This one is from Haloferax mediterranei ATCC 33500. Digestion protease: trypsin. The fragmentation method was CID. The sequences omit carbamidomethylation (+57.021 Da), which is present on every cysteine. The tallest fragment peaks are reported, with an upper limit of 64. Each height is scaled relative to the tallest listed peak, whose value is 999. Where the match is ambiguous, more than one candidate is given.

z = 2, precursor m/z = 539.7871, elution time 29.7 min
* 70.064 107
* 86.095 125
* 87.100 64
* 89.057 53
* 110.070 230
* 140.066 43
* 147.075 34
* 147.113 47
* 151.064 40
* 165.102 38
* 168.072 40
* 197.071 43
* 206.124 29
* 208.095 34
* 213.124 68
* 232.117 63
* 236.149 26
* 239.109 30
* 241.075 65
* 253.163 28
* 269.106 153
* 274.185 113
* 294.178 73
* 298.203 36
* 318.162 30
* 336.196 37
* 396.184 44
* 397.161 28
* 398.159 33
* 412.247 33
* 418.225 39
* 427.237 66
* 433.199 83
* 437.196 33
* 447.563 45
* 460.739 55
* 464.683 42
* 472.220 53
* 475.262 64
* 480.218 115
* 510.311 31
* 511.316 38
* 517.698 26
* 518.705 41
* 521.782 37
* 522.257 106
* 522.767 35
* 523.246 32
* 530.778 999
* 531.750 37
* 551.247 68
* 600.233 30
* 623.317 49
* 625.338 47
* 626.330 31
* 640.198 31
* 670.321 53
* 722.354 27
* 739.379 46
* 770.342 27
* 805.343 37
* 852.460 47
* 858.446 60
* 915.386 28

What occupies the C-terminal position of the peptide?
R (arginine).

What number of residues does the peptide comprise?
Residues: 9.

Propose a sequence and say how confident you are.
EPLNDVHVR
Match probability: 99%

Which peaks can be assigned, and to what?
274.185	y2
510.311	y4
625.338	y5
739.379	y6
852.460	y7
475.262	y8++
722.354	y6-NH3
418.225	y7-NH3++
437.196	b4-NH3
551.247	b5-H2O
530.778	parent-H2O++
70.064	imm. P
86.095	imm. L/I
110.070	imm. H

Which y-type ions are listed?
y2, y4, y5, y6, y7 and y8.

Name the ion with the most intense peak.
m/z 530.778 is due to parent-H2O++, that is, the whole peptide after loss of water.

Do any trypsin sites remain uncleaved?
The peptide contains none.

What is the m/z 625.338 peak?
That's y5 at m/z 625.338, in other words the last 5 residues (DVHVR), charge 1+.